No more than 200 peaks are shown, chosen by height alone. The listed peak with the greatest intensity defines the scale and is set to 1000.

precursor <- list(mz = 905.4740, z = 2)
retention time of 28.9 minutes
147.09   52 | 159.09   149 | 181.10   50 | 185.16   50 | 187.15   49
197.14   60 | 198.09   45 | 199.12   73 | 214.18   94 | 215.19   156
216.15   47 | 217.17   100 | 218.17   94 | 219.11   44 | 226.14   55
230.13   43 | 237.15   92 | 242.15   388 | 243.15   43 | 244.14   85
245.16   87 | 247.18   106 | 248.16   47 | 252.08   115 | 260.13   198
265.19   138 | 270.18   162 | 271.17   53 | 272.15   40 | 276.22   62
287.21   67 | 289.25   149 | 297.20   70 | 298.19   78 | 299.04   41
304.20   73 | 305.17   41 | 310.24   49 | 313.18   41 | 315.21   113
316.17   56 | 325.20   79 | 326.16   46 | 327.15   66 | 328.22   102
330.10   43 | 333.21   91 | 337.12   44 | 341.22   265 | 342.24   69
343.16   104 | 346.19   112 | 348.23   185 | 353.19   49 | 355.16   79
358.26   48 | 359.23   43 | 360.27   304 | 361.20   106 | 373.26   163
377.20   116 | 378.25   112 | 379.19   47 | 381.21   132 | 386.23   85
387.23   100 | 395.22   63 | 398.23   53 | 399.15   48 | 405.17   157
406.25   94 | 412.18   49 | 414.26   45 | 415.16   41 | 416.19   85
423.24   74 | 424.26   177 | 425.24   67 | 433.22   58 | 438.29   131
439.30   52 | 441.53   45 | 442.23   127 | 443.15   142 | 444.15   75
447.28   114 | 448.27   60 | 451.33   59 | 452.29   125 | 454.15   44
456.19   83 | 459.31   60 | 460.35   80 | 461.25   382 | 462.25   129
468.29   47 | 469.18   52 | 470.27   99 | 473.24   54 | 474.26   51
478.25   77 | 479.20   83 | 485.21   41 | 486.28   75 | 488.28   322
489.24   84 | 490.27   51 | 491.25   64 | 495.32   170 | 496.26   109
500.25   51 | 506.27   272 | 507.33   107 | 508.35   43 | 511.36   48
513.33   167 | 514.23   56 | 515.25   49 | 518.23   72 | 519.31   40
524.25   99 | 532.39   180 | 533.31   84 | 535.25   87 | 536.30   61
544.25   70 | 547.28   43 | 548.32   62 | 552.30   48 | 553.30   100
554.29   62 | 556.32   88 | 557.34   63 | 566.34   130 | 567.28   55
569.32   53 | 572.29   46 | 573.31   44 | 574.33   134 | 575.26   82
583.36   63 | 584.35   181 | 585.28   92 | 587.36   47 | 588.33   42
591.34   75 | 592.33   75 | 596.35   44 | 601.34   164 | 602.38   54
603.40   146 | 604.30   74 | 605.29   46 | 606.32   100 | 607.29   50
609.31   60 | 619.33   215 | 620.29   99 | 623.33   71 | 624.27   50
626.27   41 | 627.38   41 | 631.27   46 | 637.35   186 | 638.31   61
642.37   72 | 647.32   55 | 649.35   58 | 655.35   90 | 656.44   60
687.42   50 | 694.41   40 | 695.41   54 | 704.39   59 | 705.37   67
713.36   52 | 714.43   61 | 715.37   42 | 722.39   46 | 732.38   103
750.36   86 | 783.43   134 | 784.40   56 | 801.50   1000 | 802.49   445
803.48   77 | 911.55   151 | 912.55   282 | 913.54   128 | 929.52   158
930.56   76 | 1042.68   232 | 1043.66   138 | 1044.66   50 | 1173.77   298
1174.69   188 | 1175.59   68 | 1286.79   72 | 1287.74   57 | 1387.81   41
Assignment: TGTYTIMLQPTAATAAAK [99%]
Elemental formula: C79H132N20O26S; Theoretical neutral mass: 1808.9342 Da; Precursor mass error: -0.4 ppm; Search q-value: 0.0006; Source protein: Translation initiation factor IF-3 (CHLRE_01g001550v5, A0A2K3E4Q0); Species: Chlamydomonas reinhardtii; Precursor neutral mass: 1808.933 Da; Residues whose order the peaks leave open: T1-G2
Fragment matches: y1 (147.09), b2 (159.09), y2 (218.17), b3-H2O (242.15), b3 (260.13), y3 (289.25), y4 (360.27), y4 isotope (361.20), a4 (395.22), b4-H2O (405.17), b4 (423.24), y5 (461.25), y5 isotope (462.25), b5-H2O (506.27), b5-H2O isotope (507.33), b5 (524.25), y6 (532.39), y6 isotope (533.31), y7 (603.40), y7 isotope (604.30), b6-H2O (619.33), b6-H2O isotope (620.29), b6 (637.35), b6 isotope (638.31), y8-NH3 (687.42), y8 (704.39), b7-H2O (750.36), y9-H2O (783.43), y9 (801.50), y9 isotope (802.49), y10-H2O (911.55), y10-NH3 (912.55), y10-NH3 isotope (913.54), y10 (929.52), y10 isotope (930.56), y11 (1042.68), y11 isotope (1043.66), y12 (1173.77), y12 isotope (1174.69), y13 (1286.79), y13 isotope (1287.74), y14 (1387.81)

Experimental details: Sample from Chlamydomonas reinhardtii. Sample conditions: material: cells; genotype: expressing Venus-3xFLAG-tagged chloroplast protein; treatment: anti-FLAG affinity purification; medium: TP medium, air bubbling, 150 umol photons m-2 s-1 light; extract: FLAG pull-down eluate, in-gel tryptic digest. Peptides were produced with trypsin as the protease. Measurements were performed with Orbitrap Fusion Lumos as the instrument. The fragment scans are low resolution (about ±0.5 m/z).